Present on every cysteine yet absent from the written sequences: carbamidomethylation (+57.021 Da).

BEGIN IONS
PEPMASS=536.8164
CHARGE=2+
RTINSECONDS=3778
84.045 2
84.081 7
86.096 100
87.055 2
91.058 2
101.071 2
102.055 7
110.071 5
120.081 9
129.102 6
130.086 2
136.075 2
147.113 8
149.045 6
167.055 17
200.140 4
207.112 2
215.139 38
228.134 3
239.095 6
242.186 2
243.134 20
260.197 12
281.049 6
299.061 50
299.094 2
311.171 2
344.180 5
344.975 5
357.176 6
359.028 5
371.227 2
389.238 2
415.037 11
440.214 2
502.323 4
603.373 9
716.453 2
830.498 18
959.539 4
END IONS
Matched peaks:
- y1, 147.11
- y2, 260.20
- y3, 389.24
- y4, 502.32
- y5, 603.37
- y6, 716.45
- y7, 830.50
- y8, 959.54
- b2, 243.13
- b3, 357.18
- y1-H2O, 129.10
- y1-NH3, 130.09
- y2-H2O, 242.19
- y3-H2O, 371.23
- a2, 215.14
- NL-CO internal, 200.14
- NL internal, 228.13
- TLE internal, 344.18
- imm(E-H2O), 84.05
- imm(K-NH3), 84.08
- imm(L/I), 86.10
- imm(N), 87.06
- imm(E), 102.06
Suggested sequence: LENLTLELK (almost certain)
Mods: none | Chemical formula: C48H85N11O16 | Mass error: +0.6 ppm | Share of listed intensity explained: 67% | Bonds covered: 8 of 8 | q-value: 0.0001 | Precursor neutral mass: 1071.618 Da | Order not shown by the fragments: none

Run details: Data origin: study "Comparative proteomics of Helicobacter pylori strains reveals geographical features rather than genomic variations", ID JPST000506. Recorded for this sample: organism: Helicobacter pylori. Protein digestion was performed with trypsin.